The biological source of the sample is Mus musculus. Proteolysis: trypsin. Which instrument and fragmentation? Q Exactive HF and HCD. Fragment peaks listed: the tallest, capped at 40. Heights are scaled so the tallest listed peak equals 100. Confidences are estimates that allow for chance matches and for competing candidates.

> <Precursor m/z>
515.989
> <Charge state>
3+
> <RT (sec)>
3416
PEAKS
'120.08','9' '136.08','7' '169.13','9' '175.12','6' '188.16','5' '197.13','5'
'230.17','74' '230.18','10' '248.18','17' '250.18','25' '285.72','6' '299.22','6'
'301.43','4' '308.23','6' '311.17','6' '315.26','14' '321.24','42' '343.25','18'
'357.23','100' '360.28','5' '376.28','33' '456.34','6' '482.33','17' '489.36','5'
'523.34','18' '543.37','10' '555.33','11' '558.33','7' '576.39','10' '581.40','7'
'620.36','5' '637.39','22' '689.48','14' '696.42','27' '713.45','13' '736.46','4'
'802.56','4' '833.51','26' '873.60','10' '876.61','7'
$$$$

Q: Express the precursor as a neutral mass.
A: 1544.945 Da, calculated as (m/z − 1.00728) × 3.

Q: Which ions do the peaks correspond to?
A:
y1+: 376.28
y2+: 523.34
y3+: 637.39
y4+: 736.46
y5+: 833.51
b1+: 343.25
b2++: 250.18
b4+: 713.45
b4++: 357.23
y3-NH3+: 620.36
b2-NH3+: 482.33
b3-NH3+: 581.40
b4-NH3+: 696.42
a1+: 315.26
PV-CO internal: 169.13
PV internal: 197.13
PVN internal: 311.17
F immonium: 120.08
whole tag: 230.17

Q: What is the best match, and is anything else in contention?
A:
  (+229.16)-LRVDPVNFK(+229.16) (99%)

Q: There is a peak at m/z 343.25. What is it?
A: The ion b1+ gives the peak at m/z 343.25; it corresponds to the first residue (L), charge 1+.

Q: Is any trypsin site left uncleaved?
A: missed=1; after R2.

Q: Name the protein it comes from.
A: Hemoglobin subunit zeta (Hbz, P06467), residues 92 to 100; the same sequence is also encoded elsewhere (other genes: 10).